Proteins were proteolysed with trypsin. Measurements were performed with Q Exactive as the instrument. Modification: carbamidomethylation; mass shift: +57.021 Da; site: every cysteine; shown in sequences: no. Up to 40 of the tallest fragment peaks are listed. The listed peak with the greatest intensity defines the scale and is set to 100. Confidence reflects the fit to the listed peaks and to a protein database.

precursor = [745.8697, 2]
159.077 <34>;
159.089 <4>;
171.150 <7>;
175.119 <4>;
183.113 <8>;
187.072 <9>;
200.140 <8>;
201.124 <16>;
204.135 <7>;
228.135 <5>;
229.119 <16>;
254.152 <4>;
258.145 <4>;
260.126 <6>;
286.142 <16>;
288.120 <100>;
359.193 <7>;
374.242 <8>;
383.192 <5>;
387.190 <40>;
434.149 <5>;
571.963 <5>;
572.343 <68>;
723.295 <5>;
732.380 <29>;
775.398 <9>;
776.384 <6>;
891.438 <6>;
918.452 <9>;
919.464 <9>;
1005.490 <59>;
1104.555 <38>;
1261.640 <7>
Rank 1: TGEVVSWCPTGLGK
Match confidence: confident
Modified residues: only the fixed ones | Formula: C65H103N17O21S | Calculated mass: 1489.7235 Da | Bonds covered: 9 of 13 | Observed mass: 1489.725 Da | Order not fixed by the main ion series: T1-G2, P9-T10, G11-L12, G13-K14
Fragment matches: 204.135 [y(2) +GK], 374.242 [y(4) +GL], 572.343 [y(6) +PT], 732.380 [y(7) +C], 918.452 [y(8) +W], 1005.490 [y(9) +S], 1104.555 [y(10) +V], 159.077 [b(2) +TG], 288.120 [b(3) +E], 387.190 [b(4) +V], 260.126 [a(3)], 359.193 [a(4)], 187.072 [int(GE)], 201.124 [int(EV-CO)], 228.135 [int(GLG)], 229.119 [int(EV)], 286.142 [int(GEV)], 434.149 [int(SWC)]